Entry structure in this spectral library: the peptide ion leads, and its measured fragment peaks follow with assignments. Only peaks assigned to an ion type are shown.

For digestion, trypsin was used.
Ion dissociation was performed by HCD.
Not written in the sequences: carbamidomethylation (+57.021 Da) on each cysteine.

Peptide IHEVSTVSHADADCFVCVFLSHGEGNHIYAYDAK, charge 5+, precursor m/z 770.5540
218.150 100 y_2
223.155 22 a_2
251.150 98 b_2
333.177 19 y_3
380.192 41 b_3
496.241 21 y_4
567.279 18 y_5
681.816 26 b_13++
730.339 60 y_6
737.839 21 y_13++
752.835 22 b_14-H2O++
761.835 29 b_14++
762.336 52 b_14++ isotope
767.150 17 parent-NH3^5
767.350 24 parent-NH3^5 isotope
767.547 26 parent-NH3^5 2nd isotope
781.356 37 y_14++
835.368 22 b_15++
837.901 21 y_15++
911.430 51 y_16++
957.103 45 b_26+++
960.969 16 y_17++
961.469 22 y_17++ isotope
1040.980 38 y_18++
P(correct): 99%